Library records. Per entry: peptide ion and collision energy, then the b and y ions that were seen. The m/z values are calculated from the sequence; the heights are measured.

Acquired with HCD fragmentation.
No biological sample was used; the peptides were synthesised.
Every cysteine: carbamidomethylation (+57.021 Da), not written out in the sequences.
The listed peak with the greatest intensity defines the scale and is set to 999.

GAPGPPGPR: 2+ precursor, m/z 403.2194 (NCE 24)
129.066 : 20 (b2)
262.153 : 190 (y5(2+))
339.190 : 999 (y7(2+))
426.246 : 40 (y4)
523.299 : 70 (y5)
580.320 : 90 (y6)
677.373 : 70 (y7)

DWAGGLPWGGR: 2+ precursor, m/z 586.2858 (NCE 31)
175.119 : 30 (y1)
232.140 : 20 (y2)
286.651 : 40 (y5(2+))
289.162 : 70 (y3)
302.114 : 569 (b2)
373.151 : 80 (b3)
430.172 : 20 (b4)
475.241 : 30 (y4)
487.194 : 80 (b5)
572.294 : 929 (y5)
600.278 : 40 (b6)
685.378 : 80 (y6)
742.399 : 190 (y7)
799.421 : 829 (y8)
870.458 : 999 (y9)

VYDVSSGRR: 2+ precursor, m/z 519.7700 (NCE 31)
175.119 : 240 (y1)
263.139 : 160 (b2)
281.656 : 80 (y5(2+))
331.191 : 999 (y6(2+))
378.166 : 320 (b3)
388.704 : 160 (y7(2+))
470.236 : 320 (y8(2+))
475.274 : 80 (y4)
562.306 : 200 (y5)
661.374 : 80 (y6)
776.401 : 200 (y7)
864.421 : 120 (b8)
939.464 : 80 (y8)

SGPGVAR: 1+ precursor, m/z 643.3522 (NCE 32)
175.119 : 999 (y1)
246.156 : 110 (y2)
299.135 : 529 (b4)
398.203 : 659 (b5)
469.241 : 140 (b6)
499.299 : 120 (y5)

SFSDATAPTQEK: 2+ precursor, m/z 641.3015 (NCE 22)
147.113 : 40 (y1)
235.108 : 609 (b2)
276.155 : 60 (y2)
322.140 : 170 (b3)
404.214 : 30 (y3)
423.222 : 20 (y8(2+))
437.167 : 140 (b4)
505.262 : 20 (y4)
508.204 : 240 (b5)
524.251 : 160 (y10(2+))
597.786 : 50 (y11(2+))
602.314 : 999 (y5)
609.251 : 160 (b6)
673.352 : 609 (y6)
680.289 : 180 (b7)
774.399 : 659 (y7)
845.436 : 220 (y8)
960.463 : 210 (y9)
1047.495 : 649 (y10)
1135.490 : 20 (b11)

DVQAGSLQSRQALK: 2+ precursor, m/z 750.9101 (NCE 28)
147.113 : 380 (y1)
215.103 : 340 (b2)
260.197 : 280 (y2)
331.234 : 120 (y3)
343.161 : 709 (b3)
414.198 : 230 (b4)
459.293 : 60 (y4)
471.220 : 120 (b5)
515.804 : 50 (y9(2+))
521.767 : 20 (b10(2+))
544.315 : 170 (y10(2+))
558.252 : 90 (b6)
579.833 : 390 (y11(2+))
585.797 : 100 (b11(2+))
615.394 : 80 (y5)
621.315 : 260 (b12(2+))
643.862 : 999 (y12(2+))
671.336 : 40 (b7)
677.857 : 110 (b13(2+))
693.397 : 779 (y13(2+))
702.426 : 290 (y6)
799.394 : 40 (b8)
830.484 : 260 (y7)
943.568 : 160 (y8)
1030.600 : 210 (y9)
1042.528 : 60 (b10)
1087.622 : 589 (y10)
1158.659 : 490 (y11)
1170.586 : 50 (b11)
1241.623 : 160 (b12)
1286.718 : 90 (y12)
1354.707 : 160 (b13)

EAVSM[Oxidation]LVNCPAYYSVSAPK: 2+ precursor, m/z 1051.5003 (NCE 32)
147.113 : 40 (y1)
201.087 : 180 (b2)
244.166 : 549 (y2)
300.155 : 90 (b3)
315.203 : 100 (y3)
387.187 : 30 (b4)
402.235 : 290 (y4)
501.303 : 90 (y5)
534.223 : 160 (b5)
588.335 : 280 (y6)
647.307 : 260 (b6)
728.350 : 110 (y13(2+))
746.375 : 130 (b7)
751.398 : 250 (y7)
860.418 : 30 (b8)
914.462 : 190 (y8)
1020.449 : 90 (b9)
1082.552 : 999 (y10)
1242.582 : 440 (y11)
1356.625 : 889 (y12)
1455.694 : 360 (y13)
1568.778 : 120 (y14)

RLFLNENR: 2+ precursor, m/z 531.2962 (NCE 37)
175.119 : 599 (y1)
270.192 : 100 (b2)
289.162 : 999 (y2)
417.261 : 250 (b3)
530.345 : 300 (b4)
532.247 : 150 (y4)
644.388 : 350 (b5)
645.331 : 150 (y5)
773.430 : 450 (b6)
792.400 : 450 (y6)
887.473 : 150 (b7)
905.484 : 450 (y7)

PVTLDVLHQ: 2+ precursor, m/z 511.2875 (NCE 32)
147.076 : 200 (y1)
197.128 : 609 (b2)
284.135 : 999 (y2)
298.176 : 240 (b3)
397.219 : 230 (y3)
438.253 : 30 (b8(2+))
496.288 : 130 (y4)
526.287 : 130 (b5)
611.315 : 240 (y5)
625.356 : 100 (b6)
724.399 : 210 (y6)
738.440 : 40 (b7)
825.446 : 979 (y7)
875.499 : 10 (b8)
924.515 : 240 (y8)

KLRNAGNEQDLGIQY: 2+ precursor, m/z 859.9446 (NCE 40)
182.081 : 488 (y1)
242.186 : 33 (b2)
310.140 : 211 (y2)
377.720 : 89 (b7(2+))
398.287 : 178 (b3)
442.241 : 289 (b8(2+))
506.270 : 133 (b9(2+))
512.330 : 122 (b4)
563.784 : 821 (b10(2+))
583.367 : 100 (b5)
620.326 : 44 (b11(2+))
640.389 : 166 (b6)
648.836 : 100 (b12(2+))
754.432 : 333 (b7)
883.474 : 466 (b8)
1011.533 : 144 (b9)
1126.560 : 999 (b10)
1296.666 : 322 (b12)
1409.750 : 22 (b13)